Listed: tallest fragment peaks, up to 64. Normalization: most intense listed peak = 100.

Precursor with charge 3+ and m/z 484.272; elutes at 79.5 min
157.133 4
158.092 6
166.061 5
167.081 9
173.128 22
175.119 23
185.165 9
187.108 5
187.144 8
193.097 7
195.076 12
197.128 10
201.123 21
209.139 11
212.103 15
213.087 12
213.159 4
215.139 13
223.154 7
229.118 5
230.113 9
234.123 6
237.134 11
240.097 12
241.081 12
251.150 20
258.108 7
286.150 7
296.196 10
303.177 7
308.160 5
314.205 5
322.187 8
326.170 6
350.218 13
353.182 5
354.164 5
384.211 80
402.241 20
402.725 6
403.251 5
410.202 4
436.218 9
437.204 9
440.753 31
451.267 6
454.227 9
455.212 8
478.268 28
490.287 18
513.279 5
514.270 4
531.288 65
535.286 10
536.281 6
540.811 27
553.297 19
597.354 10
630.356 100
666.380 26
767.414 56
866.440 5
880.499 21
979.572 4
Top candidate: QELTVLHVEVQR
Confidence in the match: 99%
Molecular formula: C63H107N19O20
Matched intensity: 82%
Protein match: Cell division coordinator CpoB (cpoB, Q5LNU6)
Protein's organism: Ruegeria pomeroyi
Measured neutral mass: 1449.794 Da
Order taken from the database: Q1-E2, E9-V10
Peak assignments: {"175.119": "y1", "303.177": "y2", "531.288": "y4", "630.356": "y5", "767.414": "y6", "384.211": "y6++", "880.499": "y7", "440.753": "y7++", "979.572": "y8", "490.287": "y8++", "540.811": "y9++", "597.354": "y10++", "258.108": "b2", "158.092": "y1-NH3", "286.150": "y2-NH3", "513.279": "y4-H2O", "240.097": "b2-H2O", "241.081": "b2-NH3", "353.182": "b3-H2O", "354.164": "b3-NH3", "454.227": "b4-H2O", "455.212": "b4-NH3", "553.297": "b5-H2O", "666.380": "b6-H2O", "230.113": "a2", "478.268": "prec-H2O+++", "173.128": "internal TV-CO", "185.165": "internal VL-CO", "187.144": "internal LT-CO", "197.128": "internal LT-H2O", "201.123": "internal TV", "209.139": "internal HV-CO", "213.159": "internal VL", "215.139": "internal LT", "223.154": "internal LH-CO", "229.118": "internal VE", "237.134": "internal HV", "251.150": "internal LH", "296.196": "internal LTV-H2O", "314.205": "internal LTV", "350.218": "internal VLH", "451.267": "internal TVLH"}

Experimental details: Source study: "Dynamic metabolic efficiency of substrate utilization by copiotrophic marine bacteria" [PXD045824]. Organisms in this study: Alteromonas macleodii and Ruegeria pomeroyi DSS-3. The sample: strain: DSS-3; material: cells; medium: acetate. Protein cleavage by trypsin. Run on Orbitrap Fusion.